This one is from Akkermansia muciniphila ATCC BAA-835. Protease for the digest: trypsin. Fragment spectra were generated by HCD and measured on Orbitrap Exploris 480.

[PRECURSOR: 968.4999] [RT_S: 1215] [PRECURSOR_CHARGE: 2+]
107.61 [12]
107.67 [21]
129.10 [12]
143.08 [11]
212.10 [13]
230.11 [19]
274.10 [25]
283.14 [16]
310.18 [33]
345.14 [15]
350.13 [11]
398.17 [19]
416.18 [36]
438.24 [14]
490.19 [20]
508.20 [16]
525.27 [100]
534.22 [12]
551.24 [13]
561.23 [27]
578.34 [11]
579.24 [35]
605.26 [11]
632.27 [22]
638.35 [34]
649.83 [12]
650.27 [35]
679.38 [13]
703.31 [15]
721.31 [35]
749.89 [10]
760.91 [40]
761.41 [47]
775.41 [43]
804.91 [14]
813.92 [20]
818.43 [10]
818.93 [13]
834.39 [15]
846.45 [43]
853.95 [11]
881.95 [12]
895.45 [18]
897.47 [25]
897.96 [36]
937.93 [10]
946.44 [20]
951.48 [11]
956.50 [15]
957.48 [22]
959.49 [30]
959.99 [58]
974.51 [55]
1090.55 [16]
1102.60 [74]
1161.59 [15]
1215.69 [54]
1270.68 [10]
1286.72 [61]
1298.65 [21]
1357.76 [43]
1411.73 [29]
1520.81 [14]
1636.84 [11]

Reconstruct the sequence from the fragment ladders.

Since the precursor at m/z 968.4999 has charge 2+, its neutral mass is 1934.985 Da.

y-ion series, C-terminus onward, starting at 19.018 (water plus a proton):
y2 310.18: +291.16 = tentatively K + Y, order unknown
y3 438.24: +128.06 = Q
y4 525.27: +87.03 = S
y5 638.35: +113.08 = L/I
y6 775.41: +137.06 = H
y7 846.45: +71.04 = A
y8 974.51: +128.06 = Q
y9 1102.60: +128.09 = K
y10 1215.69: +113.09 = L/I
y11 1286.72: +71.03 = A
y12 1357.76: +71.04 = A
y13 1520.81: +163.05 = Y
Between the last y ion and the whole peptide (MH+): 415.18 = residues not identified by this step

b series (read from the N-terminus; start 1.007, a proton):
b2 143.08: +142.07 = tentatively A + A
b3 230.11: +87.03 = S
b? 416.18: +186.07 = tentatively W, or A + D, or E + G, order unknown
b? 579.24: +163.06 = Y
b? 650.27: +71.03 = A
b? 721.31: +71.04 = A
b? 1090.55: +369.24 = residues not identified by this step
b? 1161.59: +71.04 = A
b? 1298.65: +137.06 = H
b? 1411.73: +113.08 = L/I

So far the sequence reads [142.07]S[186.07]YAALKQAHLSQ[291.16], with masses in place of the unread parts. I and L are not distinguished.

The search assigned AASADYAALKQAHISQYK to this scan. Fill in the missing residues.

AA weighs 142.074, for the gap of 142.07.
AD weighs 186.064, for the gap of 186.07.
YK weighs 291.158, for the gap of 291.16.
Total: 1934.985 Da calculated, 1934.985 Da from the precursor.

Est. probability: 0.99
Peak identities:
310.18 y2+
438.24 y3+
525.27 y4+
638.35 y5+
775.41 y6+
846.45 y7+
974.51 y8+
1102.60 y9+
1215.69 y10+
1286.72 y11+
1357.76 y12+
679.38 y12++
1520.81 y13+
760.91 y13++
818.43 y14++
853.95 y15++
897.47 y16++
143.08 b2+
230.11 b3+
416.18 b5+
579.24 b6+
650.27 b7+
721.31 b8+
1090.55 b11+
1161.59 b12+
1298.65 b13+
649.83 b13++
1411.73 b14+
749.89 b15++
813.92 b16++
895.45 b17++
129.10 y1-H2O+
956.50 y8-H2O+
957.48 y8-NH3+
212.10 b3-H2O+
283.14 b4-H2O+
398.17 b5-H2O+
561.23 b6-H2O+
632.27 b7-H2O+
703.31 b8-H2O+
804.91 b16-H2O++
551.24 a6+
959.49 p-H2O++
959.99 p-NH3++
274.10 internal-SAD
345.14 internal-ASAD
350.13 internal-ADY
761.41 y13++ isotope
818.93 y14++ isotope
897.96 y16++ isotope